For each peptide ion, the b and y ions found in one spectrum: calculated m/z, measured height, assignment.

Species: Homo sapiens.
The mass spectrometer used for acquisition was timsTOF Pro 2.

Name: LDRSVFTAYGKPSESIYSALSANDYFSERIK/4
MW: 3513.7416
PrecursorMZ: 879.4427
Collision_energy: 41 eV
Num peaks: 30
416.298 54 y3
445.740 94 b8^2+
471.756 69 y7^2+
527.272 82 b9^2+
571.320 69 b5
586.291 15 y9^2+
619.830 90 b11^2+
621.809 66 y10^2+
632.373 33 y5
665.325 48 y11^2+
718.388 42 b6
757.386 97 y13^2+
779.441 61 y6
800.902 19 y14^2+
819.910 12 b15^2+
882.434 100 y15^2+
890.473 35 b8
982.492 76 y17^2+
1001.499 31 b18^2+
1037.018 88 b19^2+
1053.536 62 b9
1093.560 48 b20^2+
1110.558 31 b10
1139.055 23 y20^2+
1171.574 30 y9
1238.653 49 b11
1287.130 53 b24^2+
1329.643 37 y11
1442.727 30 y12
1485.711 33 b27^2+

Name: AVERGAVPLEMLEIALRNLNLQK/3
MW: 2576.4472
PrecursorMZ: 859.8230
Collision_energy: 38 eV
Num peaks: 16
275.171 62 y2
511.785 81 b10^2+
656.391 35 y11^2+
683.383 58 b7
698.369 100 b13^2+
885.526 77 y7
925.022 97 b17^2+
998.611 56 y8
1022.563 31 b10
1038.585 84 b19^2+
1061.606 85 y19^2+
1095.607 63 b20^2+
1139.657 78 y20^2+
1152.149 79 b21^2+
1153.603 95 b11
1216.178 63 b22^2+

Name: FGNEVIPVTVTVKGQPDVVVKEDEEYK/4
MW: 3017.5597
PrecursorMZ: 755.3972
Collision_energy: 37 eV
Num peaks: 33
310.176 69 y2
319.140 29 b3
439.219 46 y3
448.183 39 b4
470.717 39 y7^2+
520.251 38 y8^2+
547.251 100 b5
568.261 47 y4
569.785 25 y9^2+
619.319 41 y10^2+
660.335 8 b6
683.288 21 y5
725.359 47 y12^2+
757.388 35 b7
812.331 22 y6
817.899 44 y14^2+
881.947 10 y15^2+
931.481 23 y16^2+
940.426 38 y7
982.005 47 y17^2+
1031.539 28 y18^2+
1039.494 49 y8
1056.572 37 b10
1082.063 90 y19^2+
1131.597 53 y20^2+
1138.563 29 y9
1180.123 67 y21^2+
1236.665 37 y22^2+
1237.631 37 y10
1286.199 49 y23^2+
1350.721 26 y24^2+
1449.711 17 y12
1634.791 4 y14

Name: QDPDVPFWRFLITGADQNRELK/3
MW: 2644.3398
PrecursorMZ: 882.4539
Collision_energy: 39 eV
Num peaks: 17
394.225 90 y6^2+
456.173 27 b4
555.241 76 b5
622.833 95 y11^2+
644.809 66 b10^2+
679.375 41 y12^2+
701.351 80 b11^2+
757.893 74 b12^2+
787.442 36 y6
973.506 59 y8
997.534 59 y16^2+
1046.060 66 y17^2+
1129.061 62 b19^2+
1131.575 43 y10
1193.582 41 b20^2+
1201.634 100 y20^2+
1259.148 46 y21^2+

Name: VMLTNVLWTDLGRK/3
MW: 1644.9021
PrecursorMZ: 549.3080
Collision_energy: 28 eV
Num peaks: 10
231.116 27 b2
473.319 19 y4
588.346 100 y5
651.862 45 y11^2+
689.394 89 y6
708.404 59 y12^2+
773.924 61 y13^2+
875.473 42 y7
988.557 26 y8
1302.716 24 y11

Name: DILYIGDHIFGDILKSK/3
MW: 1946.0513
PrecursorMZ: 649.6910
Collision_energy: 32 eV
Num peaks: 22
229.118 27 b2
234.145 26 y2
342.202 85 b3
475.324 24 y4
505.266 53 b4
579.338 35 y10^2+
588.408 15 y5
594.308 24 b10^2+
636.851 40 y11^2+
665.362 63 y12^2+
721.904 47 y13^2+
760.456 44 y7
793.417 30 b14^2+
803.435 68 y14^2+
859.977 100 y15^2+
907.525 26 y8
927.457 31 b8
1020.609 13 y9
1157.668 33 y10
1272.695 12 y11
1329.716 16 y12
1442.800 13 y13

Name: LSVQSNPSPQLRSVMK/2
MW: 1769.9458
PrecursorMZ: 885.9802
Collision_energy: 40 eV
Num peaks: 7
428.250 100 b4
620.355 86 y5
629.325 88 b6
958.550 39 y8
1142.635 82 y10
1256.678 88 y11
1343.710 88 y12

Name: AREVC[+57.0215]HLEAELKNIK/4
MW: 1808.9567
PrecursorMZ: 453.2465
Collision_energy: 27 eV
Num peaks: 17
377.177 59 b6^2+
433.719 35 b7^2+
456.257 30 b4
498.240 45 b8^2+
502.335 36 y4
529.316 29 y9^2+
533.759 32 b9^2+
598.280 100 b10^2+
615.419 27 y5
616.287 30 b5
654.822 56 b11^2+
744.461 19 y6
753.346 20 b6
832.433 22 b14^2+
944.541 10 y8
995.473 36 b8
1195.552 28 b10